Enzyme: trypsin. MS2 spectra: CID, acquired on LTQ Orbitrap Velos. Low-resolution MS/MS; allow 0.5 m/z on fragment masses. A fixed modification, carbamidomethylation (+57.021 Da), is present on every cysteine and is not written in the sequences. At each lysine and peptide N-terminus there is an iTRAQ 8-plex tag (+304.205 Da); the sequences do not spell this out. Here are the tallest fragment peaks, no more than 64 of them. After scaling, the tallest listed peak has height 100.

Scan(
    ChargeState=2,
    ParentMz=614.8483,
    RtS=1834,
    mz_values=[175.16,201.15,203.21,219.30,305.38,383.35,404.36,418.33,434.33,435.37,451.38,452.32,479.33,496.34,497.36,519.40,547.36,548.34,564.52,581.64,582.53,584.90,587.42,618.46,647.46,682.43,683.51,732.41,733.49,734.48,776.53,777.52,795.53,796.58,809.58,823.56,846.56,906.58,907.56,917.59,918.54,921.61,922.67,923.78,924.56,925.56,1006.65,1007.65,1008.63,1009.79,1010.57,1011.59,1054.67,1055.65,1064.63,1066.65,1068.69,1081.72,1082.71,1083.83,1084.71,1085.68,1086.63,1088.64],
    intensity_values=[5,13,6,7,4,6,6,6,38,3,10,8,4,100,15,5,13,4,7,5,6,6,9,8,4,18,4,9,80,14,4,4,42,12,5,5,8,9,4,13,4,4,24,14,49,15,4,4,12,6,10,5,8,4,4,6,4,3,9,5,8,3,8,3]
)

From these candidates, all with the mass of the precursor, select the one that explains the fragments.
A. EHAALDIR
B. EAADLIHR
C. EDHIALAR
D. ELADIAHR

Option D.

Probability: 0.99
Peak assignments: 175.16 = y1, 383.35 = y3, 496.34 = y4, 682.43 = y6, 795.53 = y7, 434.33 = b1, 547.36 = b2, 618.46 = b3, 733.49 = b4, 846.56 = b5, 917.59 = b6, 1054.67 = b7, 479.33 = y4-NH3, 519.40 = a2, 435.37 = b1 isotope, 497.36 = y4 isotope, 548.34 = b2 isotope, 683.51 = y6 isotope, 734.48 = b4 isotope, 796.58 = y7 isotope, 918.54 = b6 isotope, 1055.65 = b7 isotope